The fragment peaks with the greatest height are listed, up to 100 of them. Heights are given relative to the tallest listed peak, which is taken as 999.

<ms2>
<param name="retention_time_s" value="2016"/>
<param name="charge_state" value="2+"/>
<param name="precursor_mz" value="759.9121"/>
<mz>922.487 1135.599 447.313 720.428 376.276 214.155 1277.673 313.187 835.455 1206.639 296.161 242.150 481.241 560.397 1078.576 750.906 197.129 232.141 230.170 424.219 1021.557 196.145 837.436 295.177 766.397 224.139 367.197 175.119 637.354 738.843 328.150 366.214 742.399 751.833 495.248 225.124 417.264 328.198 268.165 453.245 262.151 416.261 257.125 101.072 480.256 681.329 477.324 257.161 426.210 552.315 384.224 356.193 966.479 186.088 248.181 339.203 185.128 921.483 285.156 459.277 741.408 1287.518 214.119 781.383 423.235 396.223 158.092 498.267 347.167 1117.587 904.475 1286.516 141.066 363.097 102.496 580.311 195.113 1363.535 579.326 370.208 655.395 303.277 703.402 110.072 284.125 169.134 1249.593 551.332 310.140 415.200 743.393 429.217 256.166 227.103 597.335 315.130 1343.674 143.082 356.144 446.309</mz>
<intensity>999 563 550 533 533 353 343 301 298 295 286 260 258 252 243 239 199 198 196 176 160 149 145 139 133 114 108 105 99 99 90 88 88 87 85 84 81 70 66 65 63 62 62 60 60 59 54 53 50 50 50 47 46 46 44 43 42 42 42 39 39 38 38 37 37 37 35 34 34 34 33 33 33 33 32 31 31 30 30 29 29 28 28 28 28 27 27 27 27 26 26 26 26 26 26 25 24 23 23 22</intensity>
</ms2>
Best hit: QLAAGGVSDC[Carbamidomethyl]LAK[TMT6plex], 99%
Formula: C61[13C]4H112N17[15N]O21S; Precursor mass error: +1.4 ppm; Bond coverage: 11 of 12; Source protein: Plasminogen (Plg, P20918); Organism: Mus musculus; Precursor neutral mass: 1517.810 Da
Assignments: 376.276 y1, 447.313 y2, 560.397 y3, 720.428 y4, 835.455 y5, 922.487 y6, 1021.557 y7, 1078.576 y8, 1135.599 y9, 1206.639 y10, 1277.673 y11, 242.150 b2, 313.187 b3, 384.224 b4, 498.267 b6, 597.335 b7, 703.402 y4-NH3, 904.475 y6-H2O, 1117.587 y9-H2O, 224.139 b2-H2O, 225.124 b2-NH3, 295.177 b3-H2O, 296.161 b3-NH3, 366.214 b4-H2O, 367.197 b4-NH3, 423.235 b5-H2O, 424.219 b5-NH3, 480.256 b6-H2O, 481.241 b6-NH3, 579.326 b7-H2O, 580.311 b7-NH3, 781.383 b9-H2O, 101.072 a1, 214.155 a2, 750.906 parent-H2O^2, 143.082 int AA, 185.128 int LA, 186.088 int AGG, 214.119 int GGV, 256.166 int LAA, 257.125 int AAGG, 285.156 int AGGV, 363.097 int SDC[Carbamidomethyl], 230.170 whole tag

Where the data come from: The sample was sourced from Mus musculus. Plasma depleted of albumin, transferrin and IgG, TMT 10-plex labelled, peptides fractionated by HiRIEF (IPG 3-10), then LC-MS/MS on Q Exactive HF. Experimental condition: strain: NOD; fraction: HiRIEF fraction 02. The digesting enzyme was trypsin. The instrument was Q Exactive HF, and the fragmentation method was HCD.